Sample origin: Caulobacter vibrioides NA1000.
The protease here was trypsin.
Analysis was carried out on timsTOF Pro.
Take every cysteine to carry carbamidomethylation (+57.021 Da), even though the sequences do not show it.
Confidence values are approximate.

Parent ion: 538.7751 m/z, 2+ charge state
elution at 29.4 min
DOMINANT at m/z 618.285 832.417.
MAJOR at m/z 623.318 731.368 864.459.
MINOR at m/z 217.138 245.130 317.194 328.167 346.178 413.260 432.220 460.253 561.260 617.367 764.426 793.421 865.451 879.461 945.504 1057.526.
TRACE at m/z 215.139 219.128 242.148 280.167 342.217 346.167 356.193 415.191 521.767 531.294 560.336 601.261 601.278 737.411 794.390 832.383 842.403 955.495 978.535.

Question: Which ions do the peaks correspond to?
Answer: 317.194 -> y3 | 432.220 -> y4 | 561.260 -> y5 | 618.285 -> y6 | 731.368 -> y7 | 832.417 -> y8 | 945.504 -> y9 | 245.130 -> b2 | 346.178 -> b3 | 415.191 -> y4-17 | 601.261 -> y6-17 | 328.167 -> b3-18 | 217.138 -> a2 | 215.139 -> int LT

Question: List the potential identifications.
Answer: MLTLGEDAAR
Match confidence: 99%
Other contenders: -
Probably mixed in: VIAGIYSPTR, 2+, precursor 538.81. Ions: 460.253 -> y4 | 617.367 -> b6 | 623.318 -> y5 | 793.421 -> y7 | 864.459 -> y8